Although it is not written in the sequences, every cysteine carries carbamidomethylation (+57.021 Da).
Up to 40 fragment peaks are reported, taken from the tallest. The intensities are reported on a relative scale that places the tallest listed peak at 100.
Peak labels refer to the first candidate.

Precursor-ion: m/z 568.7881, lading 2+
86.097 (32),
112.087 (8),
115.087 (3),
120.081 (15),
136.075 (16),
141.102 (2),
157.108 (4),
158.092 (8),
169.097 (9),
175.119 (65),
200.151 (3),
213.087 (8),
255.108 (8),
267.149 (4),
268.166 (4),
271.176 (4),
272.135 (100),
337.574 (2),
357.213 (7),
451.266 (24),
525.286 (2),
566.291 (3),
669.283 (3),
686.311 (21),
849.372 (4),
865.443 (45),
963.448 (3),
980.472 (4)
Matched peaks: 175.119 [y1] | 451.266 [y3] | 566.291 [y4] | 865.443 [y7] | 980.472 [y8] | 272.135 [b2] | 686.311 [b6] | 849.372 [b7] | 157.108 [y1-H2O] | 158.092 [y1-NH3] | 271.176 [y2-NH3] | 963.448 [y8-NH3] | 255.108 [b2-NH3] | 669.283 [b6-NH3] | 86.097 [immonium L/I] | 112.087 [immonium R-NH3] | 136.075 [immonium Y]
Match: RDGLEDYIR (confidence 99%)
Mods: none; Share of listed intensity explained: 85%; Protein: Glycerol kinase (glpK, P0A6F4); Protein positions: 118-126; Organism: Escherichia coli; Precursor neutral mass: 1135.562 Da; Order taken from the database: G3-E5

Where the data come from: Species of origin: Escherichia coli. Conditions of this sample: run type: fraction series; material: cells; pool: peptides of all growth temperatures (37°C and 42°C); extract: high pH reversed-phase peptide fraction. The enzyme used for digestion was trypsin. Acquired on Q Exactive.